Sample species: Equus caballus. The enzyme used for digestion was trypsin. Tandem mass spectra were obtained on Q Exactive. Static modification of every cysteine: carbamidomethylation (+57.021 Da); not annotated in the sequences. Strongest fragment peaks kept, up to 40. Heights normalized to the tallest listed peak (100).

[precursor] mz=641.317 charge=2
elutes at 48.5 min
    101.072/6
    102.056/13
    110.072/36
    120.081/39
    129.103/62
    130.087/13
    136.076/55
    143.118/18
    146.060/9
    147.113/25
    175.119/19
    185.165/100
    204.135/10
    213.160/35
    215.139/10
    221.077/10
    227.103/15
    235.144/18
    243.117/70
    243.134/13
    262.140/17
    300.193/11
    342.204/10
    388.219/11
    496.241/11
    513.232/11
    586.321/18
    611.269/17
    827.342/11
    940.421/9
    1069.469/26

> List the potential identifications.
1. VIELTDDSFDK 0.99

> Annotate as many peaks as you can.
immonium E (102.056); immonium F (120.081); y1-H2O (129.103); y1-NH3 (130.087); y1 (147.113); a2 (185.165); b2 (213.160); internal LT (215.139); internal IE (243.134); y2 (262.140); b3 (342.204); y4 (496.241); y5 (611.269); y7 (827.342); y8 (940.421); y9 (1069.469)